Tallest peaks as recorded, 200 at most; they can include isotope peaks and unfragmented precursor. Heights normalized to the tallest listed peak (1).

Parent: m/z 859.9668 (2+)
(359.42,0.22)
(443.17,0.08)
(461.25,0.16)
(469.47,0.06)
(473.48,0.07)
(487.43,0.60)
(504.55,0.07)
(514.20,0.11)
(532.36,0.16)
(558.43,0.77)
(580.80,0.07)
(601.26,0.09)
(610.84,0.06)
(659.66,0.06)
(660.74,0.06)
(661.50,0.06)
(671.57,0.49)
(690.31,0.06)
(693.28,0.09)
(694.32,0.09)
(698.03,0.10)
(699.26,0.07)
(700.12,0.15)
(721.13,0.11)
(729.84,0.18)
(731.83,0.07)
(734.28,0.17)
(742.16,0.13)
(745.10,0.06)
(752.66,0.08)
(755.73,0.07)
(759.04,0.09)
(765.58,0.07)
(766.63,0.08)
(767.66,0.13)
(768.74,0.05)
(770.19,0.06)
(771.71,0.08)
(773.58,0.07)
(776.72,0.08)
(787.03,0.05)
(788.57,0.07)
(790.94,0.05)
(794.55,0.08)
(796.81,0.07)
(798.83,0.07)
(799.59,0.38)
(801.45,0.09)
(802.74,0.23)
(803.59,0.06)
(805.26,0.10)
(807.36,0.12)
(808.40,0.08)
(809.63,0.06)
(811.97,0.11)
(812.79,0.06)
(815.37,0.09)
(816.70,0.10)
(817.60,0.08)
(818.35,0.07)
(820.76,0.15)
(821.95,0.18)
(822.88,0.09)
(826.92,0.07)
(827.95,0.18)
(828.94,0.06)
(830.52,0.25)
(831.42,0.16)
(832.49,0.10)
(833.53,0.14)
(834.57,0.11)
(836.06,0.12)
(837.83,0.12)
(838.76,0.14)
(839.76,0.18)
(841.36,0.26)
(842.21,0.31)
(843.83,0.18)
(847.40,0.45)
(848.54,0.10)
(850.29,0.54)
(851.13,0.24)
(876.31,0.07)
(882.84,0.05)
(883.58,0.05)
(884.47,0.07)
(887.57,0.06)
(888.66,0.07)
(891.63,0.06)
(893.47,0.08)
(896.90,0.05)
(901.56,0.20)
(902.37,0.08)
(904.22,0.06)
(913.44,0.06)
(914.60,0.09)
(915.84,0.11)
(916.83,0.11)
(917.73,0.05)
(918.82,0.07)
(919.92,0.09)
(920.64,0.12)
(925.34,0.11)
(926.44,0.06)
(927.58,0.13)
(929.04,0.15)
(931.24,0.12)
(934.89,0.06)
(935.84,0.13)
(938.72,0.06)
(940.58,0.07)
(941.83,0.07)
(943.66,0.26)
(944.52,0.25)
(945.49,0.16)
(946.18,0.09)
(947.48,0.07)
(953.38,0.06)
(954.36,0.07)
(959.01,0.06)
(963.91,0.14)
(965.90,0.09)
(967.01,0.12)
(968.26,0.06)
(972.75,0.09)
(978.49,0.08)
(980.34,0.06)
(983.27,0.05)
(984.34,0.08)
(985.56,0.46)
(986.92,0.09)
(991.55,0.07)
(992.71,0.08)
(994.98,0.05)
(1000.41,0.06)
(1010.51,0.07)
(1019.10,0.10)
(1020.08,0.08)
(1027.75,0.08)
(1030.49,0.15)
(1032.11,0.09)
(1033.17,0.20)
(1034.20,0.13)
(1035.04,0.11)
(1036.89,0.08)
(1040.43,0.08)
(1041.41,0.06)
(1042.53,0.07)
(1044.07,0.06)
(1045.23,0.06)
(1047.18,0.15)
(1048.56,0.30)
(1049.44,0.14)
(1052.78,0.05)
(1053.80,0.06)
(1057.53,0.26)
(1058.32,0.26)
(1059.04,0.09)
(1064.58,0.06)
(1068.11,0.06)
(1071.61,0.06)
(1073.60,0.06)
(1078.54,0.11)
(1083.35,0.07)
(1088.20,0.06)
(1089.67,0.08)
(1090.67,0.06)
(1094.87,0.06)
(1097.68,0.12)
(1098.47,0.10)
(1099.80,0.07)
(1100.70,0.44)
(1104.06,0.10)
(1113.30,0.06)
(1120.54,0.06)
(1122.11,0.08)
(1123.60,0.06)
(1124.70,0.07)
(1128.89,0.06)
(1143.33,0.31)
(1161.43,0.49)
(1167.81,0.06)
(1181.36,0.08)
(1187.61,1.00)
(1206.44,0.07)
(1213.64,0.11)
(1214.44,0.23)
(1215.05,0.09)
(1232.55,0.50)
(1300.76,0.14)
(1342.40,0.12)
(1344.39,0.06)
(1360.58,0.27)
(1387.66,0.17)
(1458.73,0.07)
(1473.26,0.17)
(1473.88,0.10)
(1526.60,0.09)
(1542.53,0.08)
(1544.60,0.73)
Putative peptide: IFASLSDWQIAQLAR (very high)
PTMs: none
Calculated mass: 1717.9152 Da
Share of listed intensity explained: 31%
Backbone bonds with an ion: 13 of 14
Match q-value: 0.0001
Measured neutral mass: 1717.919 Da
Residues whose order the peaks leave open: I1-F2
Assignments: 359.42 = y(3); 487.43 = y(4); 514.20 = b(5)-H2O; 532.36 = b(5); 558.43 = y(5); 601.26 = b(6)-H2O; 671.57 = y(6); 734.28 = b(7); 799.59 = y(7); 920.64 = b(8); 985.56 = y(8); 1030.49 = b(9)-H2O; 1048.56 = b(9); 1049.44 = b(9) 13C; 1100.70 = y(9); 1161.43 = b(10); 1187.61 = y(10); 1232.55 = b(11); 1300.76 = y(11); 1360.58 = b(12); 1387.66 = y(12); 1458.73 = y(13); 1473.88 = b(13); 1544.60 = b(14)

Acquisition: Species in the dataset: Bathymodiolus thermophilus and Bathymodiolus azoricus. Recorded for this sample: material: gill tissue. Protein cleavage by trypsin. Low-resolution MS/MS; allow 0.5 m/z on fragment masses.